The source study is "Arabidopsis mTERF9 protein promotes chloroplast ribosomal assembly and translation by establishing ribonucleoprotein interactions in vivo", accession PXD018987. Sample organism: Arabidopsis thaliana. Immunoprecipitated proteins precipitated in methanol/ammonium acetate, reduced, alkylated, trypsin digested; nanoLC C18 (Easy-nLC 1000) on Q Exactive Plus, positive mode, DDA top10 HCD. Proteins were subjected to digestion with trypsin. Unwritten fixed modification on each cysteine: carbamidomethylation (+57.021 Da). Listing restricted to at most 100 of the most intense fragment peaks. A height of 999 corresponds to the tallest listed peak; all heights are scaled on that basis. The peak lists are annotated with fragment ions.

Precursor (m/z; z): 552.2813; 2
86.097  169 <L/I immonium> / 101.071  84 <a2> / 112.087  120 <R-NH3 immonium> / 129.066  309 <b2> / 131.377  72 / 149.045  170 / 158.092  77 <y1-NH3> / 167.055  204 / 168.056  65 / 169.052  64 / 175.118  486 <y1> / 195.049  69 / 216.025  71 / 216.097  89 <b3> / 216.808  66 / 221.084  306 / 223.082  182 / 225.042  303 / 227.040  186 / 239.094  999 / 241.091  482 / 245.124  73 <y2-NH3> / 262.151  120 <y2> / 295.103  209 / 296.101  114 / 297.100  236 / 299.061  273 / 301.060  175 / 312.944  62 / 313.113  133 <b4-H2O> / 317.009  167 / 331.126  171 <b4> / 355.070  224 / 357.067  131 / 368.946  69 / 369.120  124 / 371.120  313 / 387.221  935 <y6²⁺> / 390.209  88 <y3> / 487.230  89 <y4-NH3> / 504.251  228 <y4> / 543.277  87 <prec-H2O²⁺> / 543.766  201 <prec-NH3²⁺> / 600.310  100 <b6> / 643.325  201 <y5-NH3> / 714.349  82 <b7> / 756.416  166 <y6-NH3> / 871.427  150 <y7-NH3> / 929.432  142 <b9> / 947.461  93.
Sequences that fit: {"AGSDLRNQSR": "high, 99%"}
Calculated monoisotopic mass: 1102.5479 Da; Share of listed intensity explained: 44%; Bonds covered: 7 of 9; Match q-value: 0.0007; Protein match: Small ribosomal subunit protein uS4c (rps4, P56799); Organism: Arabidopsis thaliana; Measured neutral mass: 1102.548 Da